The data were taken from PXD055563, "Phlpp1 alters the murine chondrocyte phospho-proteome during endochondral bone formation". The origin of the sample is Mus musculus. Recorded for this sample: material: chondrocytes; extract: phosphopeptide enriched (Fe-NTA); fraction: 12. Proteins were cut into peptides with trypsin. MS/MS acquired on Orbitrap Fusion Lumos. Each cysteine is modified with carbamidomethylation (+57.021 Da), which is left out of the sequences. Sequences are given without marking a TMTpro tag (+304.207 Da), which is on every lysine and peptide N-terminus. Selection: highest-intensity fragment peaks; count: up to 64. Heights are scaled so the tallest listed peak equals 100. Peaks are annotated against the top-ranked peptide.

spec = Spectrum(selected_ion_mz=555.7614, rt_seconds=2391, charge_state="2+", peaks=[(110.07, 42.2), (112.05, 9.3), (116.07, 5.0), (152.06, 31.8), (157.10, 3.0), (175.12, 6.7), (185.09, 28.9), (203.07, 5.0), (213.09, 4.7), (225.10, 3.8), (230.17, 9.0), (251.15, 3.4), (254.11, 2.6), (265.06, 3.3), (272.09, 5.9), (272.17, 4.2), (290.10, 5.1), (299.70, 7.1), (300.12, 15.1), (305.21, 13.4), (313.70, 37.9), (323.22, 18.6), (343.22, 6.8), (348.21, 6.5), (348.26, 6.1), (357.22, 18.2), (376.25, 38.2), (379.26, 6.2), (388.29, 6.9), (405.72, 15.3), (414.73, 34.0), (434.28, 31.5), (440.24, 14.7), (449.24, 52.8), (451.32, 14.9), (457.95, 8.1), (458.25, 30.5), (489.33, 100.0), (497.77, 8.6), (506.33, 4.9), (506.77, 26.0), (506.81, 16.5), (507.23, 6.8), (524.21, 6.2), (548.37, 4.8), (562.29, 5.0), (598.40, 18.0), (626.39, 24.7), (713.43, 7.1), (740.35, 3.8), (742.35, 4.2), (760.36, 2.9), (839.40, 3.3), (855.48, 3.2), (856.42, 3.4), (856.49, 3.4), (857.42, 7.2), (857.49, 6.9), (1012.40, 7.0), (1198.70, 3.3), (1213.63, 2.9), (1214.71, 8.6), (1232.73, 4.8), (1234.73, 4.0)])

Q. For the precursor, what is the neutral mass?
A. Computed: 1109.508 Da. Method: (m/z − 1.00728) × 2.

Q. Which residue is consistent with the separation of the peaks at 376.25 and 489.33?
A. Between the peaks lies a gap of 113.08, matching leucine or isoleucine (L/I), for which the residue mass is 113.08.

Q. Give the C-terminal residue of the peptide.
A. Proline, i.e. P.

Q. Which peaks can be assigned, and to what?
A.
y1 +P: 116.07
b1 +A: 376.25
b2 +L: 489.33
b3 +H: 626.39
b4 +S: 713.43
b4++: 357.22
b5++ +D: 414.73
y2-H3PO4: 185.09
y2-H2O: 265.06
y3-H3PO4: 300.12
y5-H3PO4: 524.21
b4-H2O++: 348.21
b5-H2O++: 405.72
b6-H3PO4++: 449.24
a1: 348.26
a3: 598.40
p-H3PO4++: 506.77
int SD: 203.07
int HS: 225.10
int LH: 251.15
imm. H: 110.07
whole tag: 305.21

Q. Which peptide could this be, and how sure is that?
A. ALHSDS(ph)P
Reliability: 99%

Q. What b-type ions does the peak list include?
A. b1, b2, b3, b4 and b5.

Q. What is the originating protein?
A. Zinc finger protein 513 (Znf513, Q6PD29), residues 535 to 541.